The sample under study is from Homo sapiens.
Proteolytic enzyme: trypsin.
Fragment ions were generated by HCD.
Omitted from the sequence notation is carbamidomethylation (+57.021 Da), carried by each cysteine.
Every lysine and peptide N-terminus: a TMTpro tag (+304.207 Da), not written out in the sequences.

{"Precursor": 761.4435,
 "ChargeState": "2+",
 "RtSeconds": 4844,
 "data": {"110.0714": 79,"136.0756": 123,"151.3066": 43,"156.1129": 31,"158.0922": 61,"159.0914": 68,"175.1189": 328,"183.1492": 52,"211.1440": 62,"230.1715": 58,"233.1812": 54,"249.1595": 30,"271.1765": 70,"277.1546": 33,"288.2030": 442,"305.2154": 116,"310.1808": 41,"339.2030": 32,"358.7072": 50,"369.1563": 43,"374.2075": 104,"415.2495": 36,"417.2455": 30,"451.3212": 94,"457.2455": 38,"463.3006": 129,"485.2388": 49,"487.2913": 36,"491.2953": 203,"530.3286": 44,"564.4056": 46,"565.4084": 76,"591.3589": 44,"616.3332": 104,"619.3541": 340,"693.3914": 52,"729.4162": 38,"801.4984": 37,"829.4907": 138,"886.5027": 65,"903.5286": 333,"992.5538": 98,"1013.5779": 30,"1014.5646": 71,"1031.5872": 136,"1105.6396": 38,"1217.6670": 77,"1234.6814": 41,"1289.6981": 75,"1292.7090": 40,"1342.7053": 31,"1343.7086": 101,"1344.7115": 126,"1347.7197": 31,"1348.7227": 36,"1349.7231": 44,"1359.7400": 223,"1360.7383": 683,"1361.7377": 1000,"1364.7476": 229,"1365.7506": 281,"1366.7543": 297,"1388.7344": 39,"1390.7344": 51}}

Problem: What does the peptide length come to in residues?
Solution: Length: 9 residues.

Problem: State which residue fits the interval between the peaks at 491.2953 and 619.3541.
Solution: The residue matching the gap of 128.0588 is glutamine (Q), residue mass 128.0586.

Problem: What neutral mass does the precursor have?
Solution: 1520.872 Da. Working: subtract the proton mass 1.00728 from the m/z, then multiply by 2.

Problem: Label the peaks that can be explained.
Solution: y2 (288.2030); b2 (619.3541); y7 (903.5286); y1 (175.1189); b1 (491.2953); b4 (829.4907); y8 (1031.5872); a1 (463.3006); Y immonium (136.0756); tag ion (305.2154); internal PLY (374.2075); internal PLYLE (616.3332); b5 (992.5538); b7-NH3 (1217.6670); y8-NH3 (1014.5646); y2-NH3 (271.1765); W immonium (159.0914); y7-NH3 (886.5027); y1-NH3 (158.0922); y5 (693.3914); y4 (530.3286); a2 (591.3589); b7 (1234.6814); b6 (1105.6396); internal PLYLEI (729.4162); a4 (801.4984); internal PLYL (487.2913); internal QPL (339.2030); y3 (417.2455); y8-H2O (1013.5779)

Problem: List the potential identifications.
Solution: WQPLYLEIR (prob. 99%)

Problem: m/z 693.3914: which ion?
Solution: m/z 693.3914 is assigned as y5, that is, the last 5 residues (YLEIR), charge 1+.